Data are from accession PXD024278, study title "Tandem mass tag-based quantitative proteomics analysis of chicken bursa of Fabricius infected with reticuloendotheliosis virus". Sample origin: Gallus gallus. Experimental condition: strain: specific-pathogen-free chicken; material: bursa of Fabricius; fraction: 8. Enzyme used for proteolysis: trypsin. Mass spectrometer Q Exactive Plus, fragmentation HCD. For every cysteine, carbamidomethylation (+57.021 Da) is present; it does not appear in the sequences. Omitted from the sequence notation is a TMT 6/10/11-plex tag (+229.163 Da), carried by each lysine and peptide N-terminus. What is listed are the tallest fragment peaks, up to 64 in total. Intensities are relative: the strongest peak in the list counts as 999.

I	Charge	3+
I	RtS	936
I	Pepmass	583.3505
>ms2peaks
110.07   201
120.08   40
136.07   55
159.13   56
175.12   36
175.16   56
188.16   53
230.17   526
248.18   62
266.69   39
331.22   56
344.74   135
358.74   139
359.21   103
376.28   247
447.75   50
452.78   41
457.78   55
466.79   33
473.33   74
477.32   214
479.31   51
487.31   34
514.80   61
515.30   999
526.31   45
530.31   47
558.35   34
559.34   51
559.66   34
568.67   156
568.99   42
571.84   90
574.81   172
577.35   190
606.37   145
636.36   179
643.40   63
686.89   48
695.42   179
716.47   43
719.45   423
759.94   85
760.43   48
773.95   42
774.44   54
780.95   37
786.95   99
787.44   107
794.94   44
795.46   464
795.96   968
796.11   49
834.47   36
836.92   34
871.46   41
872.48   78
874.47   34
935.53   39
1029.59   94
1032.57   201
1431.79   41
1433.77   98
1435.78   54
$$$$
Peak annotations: 376.28 = y1, 477.32 = y2, 606.37 = y3, 719.45 = y4, 834.47 = y5, 935.53 = y6, 1032.57 = y7, 695.42 = y8++, 359.21 = b1, 716.47 = b2, 358.74 = b2++, 457.78 = b4++, 1029.59 = b5, 515.30 = b5++, 571.84 = b6++, 636.36 = b7++, 686.89 = b8++, 331.22 = a1, 577.35 = precursor-H2O+++, 230.17 = whole tag
Possible sequences:
1. EKPTDLETK: confident
Modifications: only the fixed ones
Chemical formula: C69[13C]12H137N14[15N]3O24
Calculated mass: 1747.0336 Da
Intensity explained: 49%
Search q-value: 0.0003
Species: Gallus gallus